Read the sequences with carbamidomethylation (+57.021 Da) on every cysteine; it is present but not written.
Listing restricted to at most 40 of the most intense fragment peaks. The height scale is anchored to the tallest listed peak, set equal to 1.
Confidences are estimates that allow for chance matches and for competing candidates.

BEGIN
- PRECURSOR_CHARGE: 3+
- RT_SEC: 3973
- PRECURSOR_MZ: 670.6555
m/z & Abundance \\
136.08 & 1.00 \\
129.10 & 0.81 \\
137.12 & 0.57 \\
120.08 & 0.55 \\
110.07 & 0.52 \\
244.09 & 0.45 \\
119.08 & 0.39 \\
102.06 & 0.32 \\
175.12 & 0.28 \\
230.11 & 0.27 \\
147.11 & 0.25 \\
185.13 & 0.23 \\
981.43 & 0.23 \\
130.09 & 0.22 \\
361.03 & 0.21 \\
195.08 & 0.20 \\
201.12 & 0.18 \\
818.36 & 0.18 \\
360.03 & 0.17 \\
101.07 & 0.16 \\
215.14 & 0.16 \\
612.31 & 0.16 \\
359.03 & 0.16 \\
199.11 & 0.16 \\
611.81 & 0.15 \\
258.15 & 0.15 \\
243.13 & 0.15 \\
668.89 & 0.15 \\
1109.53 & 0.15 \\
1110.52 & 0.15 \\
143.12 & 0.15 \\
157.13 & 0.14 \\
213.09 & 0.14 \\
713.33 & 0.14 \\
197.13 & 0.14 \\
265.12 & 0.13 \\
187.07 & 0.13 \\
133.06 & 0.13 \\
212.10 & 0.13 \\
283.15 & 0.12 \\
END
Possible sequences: {"TQDQISN[+0.9840]IKYHEEFEK": "55%", "TQDQ[+0.9840]ISNIKYHEEFEK": "30%"}
Localization is not certain.
Precursor neutral mass: 2008.945 Da
Peaks accounted for, assuming the first: [(147.11, "y1"), (818.36, "y6"), (981.43, "y7"), (1109.53, "y8"), (611.81, "y9++"), (230.11, "b2"), (129.10, "y1-H2O"), (130.09, "y1-NH3"), (258.15, "y2-H2O"), (212.10, "b2-H2O"), (213.09, "b2-NH3"), (101.07, "immonium Q"), (102.06, "immonium E"), (110.07, "immonium H"), (120.08, "immonium F"), (136.08, "immonium Y"), (612.31, "y9++ isotope")]

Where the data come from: Sample organism: Homo sapiens. Conditions of this sample: material: breast tumour tissue (FFPE) spiked with super-SILAC mix. Proteins were proteolysed with trypsin. How were the ions fragmented? By HCD.